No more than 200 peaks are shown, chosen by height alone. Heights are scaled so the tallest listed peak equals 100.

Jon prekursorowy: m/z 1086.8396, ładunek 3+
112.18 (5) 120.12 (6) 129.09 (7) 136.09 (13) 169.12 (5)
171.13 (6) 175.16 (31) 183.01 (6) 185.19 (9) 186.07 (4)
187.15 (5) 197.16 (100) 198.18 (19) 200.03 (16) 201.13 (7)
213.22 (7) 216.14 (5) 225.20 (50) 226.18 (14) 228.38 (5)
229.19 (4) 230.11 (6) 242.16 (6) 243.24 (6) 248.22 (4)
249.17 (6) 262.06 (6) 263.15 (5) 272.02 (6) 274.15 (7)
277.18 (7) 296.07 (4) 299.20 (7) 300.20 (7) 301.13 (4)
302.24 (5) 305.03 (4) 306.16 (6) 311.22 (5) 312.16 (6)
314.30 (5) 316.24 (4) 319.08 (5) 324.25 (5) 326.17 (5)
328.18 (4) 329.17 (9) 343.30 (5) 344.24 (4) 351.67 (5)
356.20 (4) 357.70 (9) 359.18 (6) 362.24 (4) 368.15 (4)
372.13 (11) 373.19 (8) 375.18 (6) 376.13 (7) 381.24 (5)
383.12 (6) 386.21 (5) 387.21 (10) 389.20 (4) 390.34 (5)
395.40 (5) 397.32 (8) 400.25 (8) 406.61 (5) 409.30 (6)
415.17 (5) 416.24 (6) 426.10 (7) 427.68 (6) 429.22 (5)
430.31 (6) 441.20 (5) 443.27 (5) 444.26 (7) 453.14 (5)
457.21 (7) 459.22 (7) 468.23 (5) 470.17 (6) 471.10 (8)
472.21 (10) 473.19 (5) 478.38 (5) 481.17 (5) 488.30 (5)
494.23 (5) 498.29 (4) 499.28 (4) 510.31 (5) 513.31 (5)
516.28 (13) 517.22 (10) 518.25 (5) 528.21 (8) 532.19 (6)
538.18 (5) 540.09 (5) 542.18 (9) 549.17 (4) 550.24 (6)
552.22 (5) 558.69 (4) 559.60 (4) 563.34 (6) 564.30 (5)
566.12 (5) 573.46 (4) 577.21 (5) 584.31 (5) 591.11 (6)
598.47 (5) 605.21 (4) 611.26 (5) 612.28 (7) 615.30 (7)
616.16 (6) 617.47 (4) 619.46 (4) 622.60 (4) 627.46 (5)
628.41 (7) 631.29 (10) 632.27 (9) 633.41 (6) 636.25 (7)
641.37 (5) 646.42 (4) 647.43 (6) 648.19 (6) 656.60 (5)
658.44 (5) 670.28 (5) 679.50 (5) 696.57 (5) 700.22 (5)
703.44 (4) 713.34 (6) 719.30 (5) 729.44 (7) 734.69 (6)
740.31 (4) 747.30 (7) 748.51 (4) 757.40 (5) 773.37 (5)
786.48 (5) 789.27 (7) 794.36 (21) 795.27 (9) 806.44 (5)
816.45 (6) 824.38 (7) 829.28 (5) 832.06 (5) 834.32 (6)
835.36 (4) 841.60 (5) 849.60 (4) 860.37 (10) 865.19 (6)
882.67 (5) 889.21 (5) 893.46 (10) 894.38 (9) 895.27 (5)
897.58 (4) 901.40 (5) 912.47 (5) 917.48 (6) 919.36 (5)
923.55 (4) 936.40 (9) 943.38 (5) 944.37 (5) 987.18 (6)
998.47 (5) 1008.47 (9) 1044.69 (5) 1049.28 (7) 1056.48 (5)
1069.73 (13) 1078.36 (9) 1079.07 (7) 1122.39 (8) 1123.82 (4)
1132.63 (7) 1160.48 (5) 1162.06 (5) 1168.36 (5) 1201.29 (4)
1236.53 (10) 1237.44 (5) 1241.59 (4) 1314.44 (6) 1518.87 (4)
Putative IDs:
1. [Delta:H(2)C(2)]-VVFSSSNIHYLQGGSDGTM[Oxidation]NNDVYDELVR (prob. 90%)
Mods: an acetaldehyde adduct on the N-terminus and oxidation on M19; Calculated mass: 3257.4935 Da; Error: +1.1 ppm; Share of listed intensity explained: 25%; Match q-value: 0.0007; Species: Salmonella phage; Observed mass: 3257.497 Da; Order not fixed by the main ion series: V1-V2, S5-N7, H9-Y10, L11-M19
Fragment assignments: 120.12 imm(F); 136.09 imm(Y); 175.16 y1; 197.16 a2; 225.20 b2; 274.15 y2; 372.13 b3; 387.21 y3; 459.22 b4; 516.28 y4; 528.21 b5-H2O; 631.29 y5; 747.30 b7; 794.36 y6; 795.27 y6 iso1; 860.37 b8; 893.46 y7; 1008.47 y8; 1160.48 b10; 1236.53 y10; 1237.44 y10 iso1

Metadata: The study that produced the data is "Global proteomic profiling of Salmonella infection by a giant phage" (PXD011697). Sampled organism(s): Salmonella phage SPN3US. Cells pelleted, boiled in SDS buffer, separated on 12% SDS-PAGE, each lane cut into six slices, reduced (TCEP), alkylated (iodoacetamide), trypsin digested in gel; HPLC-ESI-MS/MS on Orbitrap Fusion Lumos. The sample: material: cells; medium: M9CA medium with glucose. Enzyme: trypsin. The mass spectrometer was Orbitrap Fusion Lumos. Low-resolution MS/MS; allow 0.5 m/z on fragment masses.